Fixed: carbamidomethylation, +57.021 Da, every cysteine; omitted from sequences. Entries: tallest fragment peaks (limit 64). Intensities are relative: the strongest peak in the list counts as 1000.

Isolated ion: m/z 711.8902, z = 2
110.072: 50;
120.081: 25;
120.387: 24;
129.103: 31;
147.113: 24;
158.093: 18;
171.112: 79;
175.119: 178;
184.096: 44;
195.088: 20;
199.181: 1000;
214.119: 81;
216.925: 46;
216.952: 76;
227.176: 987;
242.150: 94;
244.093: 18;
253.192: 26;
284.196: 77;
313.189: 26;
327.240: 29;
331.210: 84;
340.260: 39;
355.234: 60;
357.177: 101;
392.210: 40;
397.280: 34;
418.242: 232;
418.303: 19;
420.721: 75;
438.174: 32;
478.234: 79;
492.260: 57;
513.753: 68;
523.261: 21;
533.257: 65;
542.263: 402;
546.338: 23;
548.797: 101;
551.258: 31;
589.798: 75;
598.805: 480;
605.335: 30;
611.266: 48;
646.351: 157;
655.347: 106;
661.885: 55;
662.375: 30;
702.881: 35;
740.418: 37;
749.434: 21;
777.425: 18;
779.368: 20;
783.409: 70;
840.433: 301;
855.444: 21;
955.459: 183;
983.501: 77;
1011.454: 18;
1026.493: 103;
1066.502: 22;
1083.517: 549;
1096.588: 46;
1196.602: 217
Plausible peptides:
- LLIGADGHK(succ)SGVR, 99%
PTMs: succinylation on K9
Elemental formula: C61H103N19O20
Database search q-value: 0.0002
Source protein: Ubiquinone biosynthesis monooxygenase COQ6, mitochondrial (Coq6, Q8R1S0)
Order taken from the database: G11-V12
Marked peaks: {"y(1)": 175.119, "y(3)": 331.210, "y(4)": 418.242, "y(5)": 646.351, "y(6)": 783.409, "y(6) 2+": 392.210, "y(7)": 840.433, "y(7) 2+": 420.721, "y(8)": 955.459, "y(8) 2+": 478.234, "y(9)": 1026.493, "y(9) 2+": 513.753, "y(10)": 1083.517, "y(10) 2+": 542.263, "y(11)": 1196.602, "y(11) 2+": 598.805, "y(12) 2+": 655.347, "b(2)": 227.176, "b(3)": 340.260, "b(4)": 397.280, "b(8)": 777.425, "y(1)-NH3": 158.093, "y(10)-H2O 2+": 533.257, "y(11)-H2O 2+": 589.798, "a(2)": 199.181, "a(8)": 749.434, "precursor-H2O 2+": 702.881, "internal-IG": 171.112, "internal-GH": 195.088, "internal-IGA": 242.150, "internal-GAD": 244.093, "internal-LIG": 284.196, "internal-LIGA": 355.234, "internal-IGAD": 357.177, "immonium H": 110.072}

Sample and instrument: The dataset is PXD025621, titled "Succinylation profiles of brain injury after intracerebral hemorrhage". Sample: Mus musculus. Recorded for this sample: strain: C57BL/6; material: brain tissue; treatment: sham (saline injection); time: 3 days after surgery; extract: succinyllysine-enriched peptides. Peptides were generated by digestion with trypsin. Instrument and fragmentation method: Q Exactive HF, HCD.